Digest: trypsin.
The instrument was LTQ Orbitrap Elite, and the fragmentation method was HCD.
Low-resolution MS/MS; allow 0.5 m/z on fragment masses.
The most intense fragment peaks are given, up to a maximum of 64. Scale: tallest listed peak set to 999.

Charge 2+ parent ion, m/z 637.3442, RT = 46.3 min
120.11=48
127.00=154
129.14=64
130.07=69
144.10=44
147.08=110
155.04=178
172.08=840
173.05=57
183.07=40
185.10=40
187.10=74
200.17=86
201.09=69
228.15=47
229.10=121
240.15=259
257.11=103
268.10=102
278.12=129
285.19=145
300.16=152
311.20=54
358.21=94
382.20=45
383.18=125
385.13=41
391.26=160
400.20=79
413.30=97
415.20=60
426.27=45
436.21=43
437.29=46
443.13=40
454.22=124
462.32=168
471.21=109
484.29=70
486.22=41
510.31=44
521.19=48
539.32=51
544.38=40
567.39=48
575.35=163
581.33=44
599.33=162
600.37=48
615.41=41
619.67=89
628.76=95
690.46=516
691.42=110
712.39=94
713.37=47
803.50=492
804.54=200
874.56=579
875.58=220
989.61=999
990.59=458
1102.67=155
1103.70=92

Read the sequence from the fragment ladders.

The precursor m/z of 637.3442 at charge 2+ translates to a neutral mass of 1272.674 Da.

Reading the y ions from the C-terminus, with water plus a proton (19.018) as the start:
y1 147.08: +128.06 = K/Q
y2 278.12: +131.04 = M
y3 391.26: +113.14 = L/I
y4 462.32: +71.06 = A
y5 575.35: +113.03 = L/I
y6 690.46: +115.11 = D
y7 803.50: +113.04 = L/I
y8 874.56: +71.06 = A
y9 989.61: +115.05 = D
y10 1102.67: +113.06 = L/I
The gap from the last y ion to the whole peptide (MH+) is 171.01, which corresponds to a gap that could be G + N

b ladder (N-terminus first), start = proton (1.007):
b2 172.08: +171.07 = a gap that could be G + N
b3 285.19: +113.11 = L/I
b4 400.20: +115.01 = D
b5 471.21: +71.01 = A

From these steps alone: (171.07 Da)LDALDLALM(K/Q). Mass does not tell L from I, so L stands for either.

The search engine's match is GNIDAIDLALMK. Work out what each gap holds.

GN accounts for the 171.07 gap (calc. 171.064).
The whole peptide comes to 1272.675 Da, against 1272.674 measured.

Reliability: very strong
Identified fragments: 147.08 y1, 278.12 y2, 391.26 y3, 462.32 y4, 575.35 y5, 690.46 y6, 803.50 y7, 874.56 y8, 989.61 y9, 1102.67 y10, 172.08 b2, 285.19 b3, 400.20 b4, 471.21 b5, 129.14 y1-H2O, 130.07 y1-NH3, 155.04 b2-NH3, 268.10 b3-NH3, 382.20 b4-H2O, 383.18 b4-NH3, 454.22 b5-NH3, 567.39 b6-NH3, 144.10 a2, 257.11 a3, 691.42 y6 isotope, 804.54 y7 isotope, 875.58 y8 isotope, 990.59 y9 isotope, 1103.70 y10 isotope